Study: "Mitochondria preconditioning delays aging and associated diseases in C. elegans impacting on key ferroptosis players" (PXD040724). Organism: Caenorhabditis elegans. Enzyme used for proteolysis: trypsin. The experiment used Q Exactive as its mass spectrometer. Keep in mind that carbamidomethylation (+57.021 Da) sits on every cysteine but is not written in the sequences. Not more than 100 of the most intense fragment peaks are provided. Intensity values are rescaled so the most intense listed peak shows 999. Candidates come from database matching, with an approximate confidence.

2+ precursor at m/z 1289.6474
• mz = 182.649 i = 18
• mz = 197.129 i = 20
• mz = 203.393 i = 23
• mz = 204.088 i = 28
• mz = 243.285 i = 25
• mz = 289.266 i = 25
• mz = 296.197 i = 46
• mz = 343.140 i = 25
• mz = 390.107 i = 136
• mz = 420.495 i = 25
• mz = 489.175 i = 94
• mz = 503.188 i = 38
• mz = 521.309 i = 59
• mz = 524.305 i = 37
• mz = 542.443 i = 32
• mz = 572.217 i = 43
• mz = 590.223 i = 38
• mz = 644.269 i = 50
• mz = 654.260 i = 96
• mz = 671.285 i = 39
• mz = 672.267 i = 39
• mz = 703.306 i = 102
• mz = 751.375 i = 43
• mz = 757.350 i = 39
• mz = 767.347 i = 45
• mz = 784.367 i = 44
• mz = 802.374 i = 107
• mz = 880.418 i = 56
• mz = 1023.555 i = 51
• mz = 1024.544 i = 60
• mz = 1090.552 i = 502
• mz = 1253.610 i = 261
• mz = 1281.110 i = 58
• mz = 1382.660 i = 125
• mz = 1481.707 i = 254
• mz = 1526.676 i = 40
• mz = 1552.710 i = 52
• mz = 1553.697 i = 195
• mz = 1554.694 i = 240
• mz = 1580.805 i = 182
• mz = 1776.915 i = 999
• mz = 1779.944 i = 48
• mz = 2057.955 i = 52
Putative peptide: LSLCNDVPVVVEYPIEENGYLR (very likely, 90%)
Modified residues: only the fixed ones
Theoretical neutral mass: 2577.2785 Da
Error: +0.7 ppm
Intensity explained: 68%
Backbone bonds with an ion: 9 of 21
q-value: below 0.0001
Protein's organism: Caenorhabditis elegans
Neutral mass: 2577.280 Da
Residues the ladder does not order: L1-D6, P8-V9, P14-I15, E17-R22
Peak annotations: y6 (751.375); y7 (880.418); y9 (1090.552); y10 (1253.610); y11 (1382.660); y12 (1481.707); y13 (1580.805); y15 (1776.915); b6 (703.306); b7 (802.374); b3-H2O (296.197); b7-H2O (784.367); internal VP (197.129); internal CND (390.107); internal CNDV (489.175); internal LCND (503.188); internal PVVVE (524.305)